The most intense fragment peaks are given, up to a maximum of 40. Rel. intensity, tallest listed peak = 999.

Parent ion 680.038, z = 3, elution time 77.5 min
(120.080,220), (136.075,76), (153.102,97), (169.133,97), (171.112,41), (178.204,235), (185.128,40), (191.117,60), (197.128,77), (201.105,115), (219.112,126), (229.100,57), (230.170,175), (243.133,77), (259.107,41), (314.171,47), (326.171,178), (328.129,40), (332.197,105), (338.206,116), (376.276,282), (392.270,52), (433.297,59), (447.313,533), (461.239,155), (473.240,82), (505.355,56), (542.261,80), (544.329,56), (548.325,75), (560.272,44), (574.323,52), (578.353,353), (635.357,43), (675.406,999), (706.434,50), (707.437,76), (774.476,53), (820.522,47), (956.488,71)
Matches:
#1 FALEIPVEFSMVPMAK(+229.16): almost certain, 99%
Mods: a TMT 6/10/11-plex tag on K16
Chemical formula: C93[13C]4H153N18[15N]O24S2
Share of listed intensity explained: 77%
Protein: Murinoglobulin-1 (Mug1, P28665)
Location: 516-531
Organism: Mus musculus
Measured neutral mass: 2037.092 Da
Fragment ions: 120.080 [immonium F], 169.133 [internal-PV-CO], 185.128 [internal-AL], 191.117 [a(2)], 197.128 [internal-PV], 201.105 [b(2)-H2O], 219.112 [b(2)], 229.100 [internal-PM], 230.170 [cleaved tag], 243.133 [internal-LE], 314.171 [internal-ALE], 326.171 [internal-PVE], 332.197 [b(3)], 338.206 [y(4)++], 376.276 [y(1)], 447.313 [y(2)], 461.239 [b(4)], 473.240 [internal-PVEF], 560.272 [internal-PVEFS], 574.323 [b(5)], 578.353 [y(3)], 675.406 [y(4)], 774.476 [y(5)]

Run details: Species: Mus musculus. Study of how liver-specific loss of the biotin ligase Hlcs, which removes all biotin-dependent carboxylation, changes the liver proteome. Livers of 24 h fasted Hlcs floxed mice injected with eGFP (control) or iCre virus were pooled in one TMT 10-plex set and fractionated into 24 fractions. Recorded for this sample: run type: fraction series; material: liver; genotype: Hlcs floxed; time: 24 h fasted; tmt mix: eGFP-injected control and iCre-injected Hlcs liver knockout; fraction: 9. Enzyme used for proteolysis: trypsin. Fragmentation was carried out by HCD, with Orbitrap Fusion Lumos as the instrument.